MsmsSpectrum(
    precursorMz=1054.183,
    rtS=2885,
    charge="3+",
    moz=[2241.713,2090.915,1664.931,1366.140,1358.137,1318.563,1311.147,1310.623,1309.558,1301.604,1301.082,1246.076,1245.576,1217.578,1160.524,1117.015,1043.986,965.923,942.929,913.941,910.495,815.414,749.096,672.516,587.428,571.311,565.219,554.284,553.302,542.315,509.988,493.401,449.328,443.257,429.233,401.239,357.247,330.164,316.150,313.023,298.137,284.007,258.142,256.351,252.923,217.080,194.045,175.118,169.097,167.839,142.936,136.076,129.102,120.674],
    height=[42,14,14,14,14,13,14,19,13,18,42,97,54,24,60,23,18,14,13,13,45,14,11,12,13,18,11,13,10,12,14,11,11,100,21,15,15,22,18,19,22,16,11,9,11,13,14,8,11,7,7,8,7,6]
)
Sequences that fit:
- VSELLQGLSFSGDSDVEKDNEPEIQPAQK picked at isotope +1, fairly high, 90%
PTMs: none; Calculated monoisotopic mass: 3158.5255 Da; Matched intensity: 58%; Precursor neutral mass: 3159.527 Da (M+1 peak); Residues whose order the peaks leave open: V1-E3, G7-L8, F10-D13, S14-E21, P22-I24, P26-K29
Marked peaks:
  129.102 y1-H2O
  169.097 b2-H2O
  217.080 int SE
  258.142 y2-NH3
  298.137 b3-H2O
  316.150 b3
  330.164 int SEL
  401.239 a4
  429.233 b4
  443.257 y4
  542.315 b5
  554.284 y5-NH3
  571.311 y5
  910.495 y8
  913.941 y16^2+
  1117.015 y20^2+
  1160.524 y21^2+
  1245.576 y23^2+
  1246.076 y23^2+ isotope
  1301.082 y24-NH3^2+
  1366.140 y25^2+

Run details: The sample comes from Homo sapiens. Enzyme used for proteolysis: trypsin. Note that fragmentation was by HCD.